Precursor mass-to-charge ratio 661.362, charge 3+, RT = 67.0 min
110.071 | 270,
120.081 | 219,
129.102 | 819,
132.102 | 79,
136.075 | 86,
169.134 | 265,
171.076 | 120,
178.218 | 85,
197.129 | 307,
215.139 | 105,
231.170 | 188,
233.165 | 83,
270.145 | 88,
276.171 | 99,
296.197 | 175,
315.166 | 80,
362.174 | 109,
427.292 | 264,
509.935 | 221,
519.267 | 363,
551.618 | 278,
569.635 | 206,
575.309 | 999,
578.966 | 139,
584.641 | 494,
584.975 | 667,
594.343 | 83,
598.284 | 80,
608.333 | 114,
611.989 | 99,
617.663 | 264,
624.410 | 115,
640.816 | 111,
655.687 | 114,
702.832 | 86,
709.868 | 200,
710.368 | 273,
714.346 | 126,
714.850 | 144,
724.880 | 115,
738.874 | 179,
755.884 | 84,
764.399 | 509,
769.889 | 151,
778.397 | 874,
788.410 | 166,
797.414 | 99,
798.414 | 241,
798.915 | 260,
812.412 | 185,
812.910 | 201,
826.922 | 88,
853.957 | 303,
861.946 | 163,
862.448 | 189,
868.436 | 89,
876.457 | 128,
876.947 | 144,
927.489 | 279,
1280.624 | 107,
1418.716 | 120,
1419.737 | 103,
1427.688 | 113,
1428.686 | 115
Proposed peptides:
1) KFLEEATRVSQEHPVVL (confidence 99%)
Theoretical neutral mass: 1981.0633 Da | Matched intensity: 31% | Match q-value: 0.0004 | Protein: Carbamoyl-phosphate synthase [ammonia], mitochondrial (CPS1, P31327) | Species: Homo sapiens | Observed mass: 1981.064 Da | Residues the ladder does not order: E4-E12
Annotation: [(132.10, "y1"), (231.17, "y2"), (427.29, "y4"), (797.41, "y14 2+"), (853.96, "y15 2+"), (927.49, "y16 2+"), (276.17, "b2"), (1418.72, "b12"), (709.87, "b12 2+"), (778.40, "b13 2+"), (826.92, "b14 2+"), (876.46, "b15 2+"), (788.41, "y14-H2O 2+"), (315.17, "b5-H2O 2+"), (769.89, "b13-NH3 2+"), (655.69, "precursor-NH3 3+"), (296.20, "PVV internal"), (110.07, "imm H"), (120.08, "imm F"), (710.37, "b12 2+ 13C")]

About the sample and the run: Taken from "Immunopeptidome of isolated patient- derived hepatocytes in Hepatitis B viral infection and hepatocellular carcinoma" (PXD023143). Species sampled: Homo sapiens. Sample conditions: extract: HLA-I bound peptides (immunoprecipitation). A protease was not used on the sample before the peptides were measured. Acquisition: HCD on Orbitrap Fusion Lumos.